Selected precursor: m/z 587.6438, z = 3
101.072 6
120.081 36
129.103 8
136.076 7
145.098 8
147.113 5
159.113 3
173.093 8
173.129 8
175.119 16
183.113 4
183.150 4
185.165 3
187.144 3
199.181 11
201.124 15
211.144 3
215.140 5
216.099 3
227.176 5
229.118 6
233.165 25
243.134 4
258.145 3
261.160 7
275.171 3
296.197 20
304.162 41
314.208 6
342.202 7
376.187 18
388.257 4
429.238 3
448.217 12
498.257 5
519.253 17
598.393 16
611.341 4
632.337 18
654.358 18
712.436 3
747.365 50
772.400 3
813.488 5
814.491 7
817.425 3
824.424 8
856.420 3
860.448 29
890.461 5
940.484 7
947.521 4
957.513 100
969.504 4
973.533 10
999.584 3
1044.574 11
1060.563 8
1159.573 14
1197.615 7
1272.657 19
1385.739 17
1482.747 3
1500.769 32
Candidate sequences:
1. LFDLLSDPATLRDER	99%
PTMs: none
Chemical formula: C77H125N21O26
Calculated mass: 1759.9105 Da
Precursor mass error: -0.5 ppm
Intensity explained: 63%
Backbone bonds with an ion: 8 of 14
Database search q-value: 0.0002
Order not fixed by the main ion series: S6-D7, P8-D13
Peaks accounted for: 120.081 (F immonium); 145.098 (int(AT-CO)); 173.093 (int(AT)); 173.129 (int(LS-CO)); 175.119 (y1); 183.113 (int(LS-H2O)); 187.144 (int(TL-CO)); 199.181 (int(LL-CO)); 201.124 (int(LS)); 215.140 (int(TL)); 227.176 (int(LL)); 229.118 (int(DL)); 233.165 (a2); 261.160 (b2); 296.197 (int(LLS-H2O)); 304.162 (y2); 314.208 (int(LLS)); 342.202 (int(DLL)); 376.187 (b3); 429.238 (int(DLLS)); 654.358 (int(PATLRD)); 772.400 (y6-NH3); 824.424 (y14 2+); 940.484 (y8-NH3); 957.513 (y8); 1159.573 (y10); 1272.657 (y11); 1385.739 (y12); 1482.747 (y13-H2O); 1500.769 (y13)

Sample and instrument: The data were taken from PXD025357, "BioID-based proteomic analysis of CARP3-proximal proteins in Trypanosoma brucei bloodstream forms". This sample is of Trypanosoma brucei origin. Sample details: material: cells; time: bloodstream form. Proteins were proteolysed with trypsin. For these measurements the instrument was Q Exactive. The peak lists were processed by MaxQuant, which moves fragments of known charge to their 1+ m/z.